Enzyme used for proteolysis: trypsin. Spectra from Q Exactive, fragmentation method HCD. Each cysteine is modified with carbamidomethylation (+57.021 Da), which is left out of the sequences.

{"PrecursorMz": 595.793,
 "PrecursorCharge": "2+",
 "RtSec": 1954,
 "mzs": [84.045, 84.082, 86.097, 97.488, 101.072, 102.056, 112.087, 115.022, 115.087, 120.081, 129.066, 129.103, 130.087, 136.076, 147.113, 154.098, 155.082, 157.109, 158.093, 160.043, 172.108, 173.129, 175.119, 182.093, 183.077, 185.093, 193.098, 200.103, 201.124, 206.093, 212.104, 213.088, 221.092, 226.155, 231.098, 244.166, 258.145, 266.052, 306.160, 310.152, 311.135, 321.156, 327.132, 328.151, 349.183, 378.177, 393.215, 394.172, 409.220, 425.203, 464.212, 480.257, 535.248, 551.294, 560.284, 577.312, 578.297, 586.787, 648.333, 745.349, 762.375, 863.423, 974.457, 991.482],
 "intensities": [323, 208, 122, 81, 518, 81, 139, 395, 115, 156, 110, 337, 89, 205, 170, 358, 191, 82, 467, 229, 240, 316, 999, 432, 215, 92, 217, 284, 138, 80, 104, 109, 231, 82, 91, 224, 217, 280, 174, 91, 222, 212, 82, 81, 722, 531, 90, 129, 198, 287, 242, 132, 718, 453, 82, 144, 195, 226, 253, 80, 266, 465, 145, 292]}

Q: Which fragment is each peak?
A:
m/z 175.119: y1
m/z 349.183: y3
m/z 464.212: y4
m/z 535.248: y5
m/z 648.333: y6
m/z 762.375: y7
m/z 863.423: y8
m/z 991.482: y9
m/z 200.103: b2
m/z 157.109: y1-H2O
m/z 158.093: y1-NH3
m/z 745.349: y7-NH3
m/z 974.457: y9-NH3
m/z 182.093: b2-H2O
m/z 183.077: b2-NH3
m/z 310.152: b3-H2O
m/z 311.135: b3-NH3
m/z 101.072: a1
m/z 172.108: a2
m/z 586.787: parent-H2O++
m/z 84.045: immonium Q-NH3
m/z 86.097: immonium L/I
m/z 112.087: immonium R-NH3

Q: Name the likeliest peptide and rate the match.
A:
1) QAQTNIADSSR 0.99

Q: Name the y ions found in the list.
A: y1, y3, y4, y5, y6, y7, y8 and y9.

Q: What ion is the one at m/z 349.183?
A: m/z 349.183 is identified as y3, representing the last 3 residues (SSR), charge 1+.

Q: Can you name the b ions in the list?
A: b2.

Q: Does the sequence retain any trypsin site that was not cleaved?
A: It has none.